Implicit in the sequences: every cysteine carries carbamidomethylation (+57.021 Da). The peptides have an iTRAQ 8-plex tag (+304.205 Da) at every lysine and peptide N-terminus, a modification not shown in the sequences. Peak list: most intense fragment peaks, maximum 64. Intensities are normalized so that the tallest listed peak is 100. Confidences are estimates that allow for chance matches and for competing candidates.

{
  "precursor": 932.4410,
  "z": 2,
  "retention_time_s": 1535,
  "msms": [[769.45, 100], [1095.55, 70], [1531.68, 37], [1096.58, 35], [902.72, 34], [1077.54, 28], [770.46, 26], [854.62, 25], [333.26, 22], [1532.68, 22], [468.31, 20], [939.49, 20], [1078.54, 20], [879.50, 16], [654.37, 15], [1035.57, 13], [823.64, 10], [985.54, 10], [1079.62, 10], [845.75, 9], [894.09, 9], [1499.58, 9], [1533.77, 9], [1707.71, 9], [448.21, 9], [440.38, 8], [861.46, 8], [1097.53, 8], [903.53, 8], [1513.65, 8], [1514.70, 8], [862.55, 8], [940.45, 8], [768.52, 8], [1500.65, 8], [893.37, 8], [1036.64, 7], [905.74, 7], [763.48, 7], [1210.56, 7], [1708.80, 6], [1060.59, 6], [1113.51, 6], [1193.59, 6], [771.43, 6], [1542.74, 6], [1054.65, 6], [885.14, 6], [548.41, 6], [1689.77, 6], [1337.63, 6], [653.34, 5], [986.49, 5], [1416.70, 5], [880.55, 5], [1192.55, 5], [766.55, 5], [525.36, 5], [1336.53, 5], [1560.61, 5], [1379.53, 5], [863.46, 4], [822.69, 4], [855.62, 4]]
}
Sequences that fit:
#1 YGEDSEQFRDASR | 0.99
Modified residues: only the fixed ones
Precursor mass error: -1.5 ppm
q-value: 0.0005
Neutral mass: 1862.867 Da
Matched peaks:
  333.26 y3
  448.21 y4
  879.50 y7
  1095.55 y9
  548.41 y9(2+)
  1210.56 y10
  468.31 b1
  525.36 b2
  654.37 b3
  769.45 b4
  985.54 b6
  1113.51 b7
  1416.70 b9
  1531.68 b10
  1689.77 b12
  861.46 y7-H2O
  1077.54 y9-H2O
  1192.55 y10-H2O
  1193.59 y10-NH3
  1379.53 y12-NH3
  1513.65 b10-H2O
  440.38 a1 or y7(2+)
  770.46 b4 13C
  880.55 y7 13C
  986.49 b6 13C
  1096.58 y9 13C
  1532.68 b10 13C

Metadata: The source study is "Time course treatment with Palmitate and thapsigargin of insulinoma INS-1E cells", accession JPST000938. Organism: Rattus rattus. Digested with trypsin. Tandem mass spectra were obtained on LTQ Orbitrap Velos by means of CID fragmentation. Fragment tolerance: 0.5 m/z.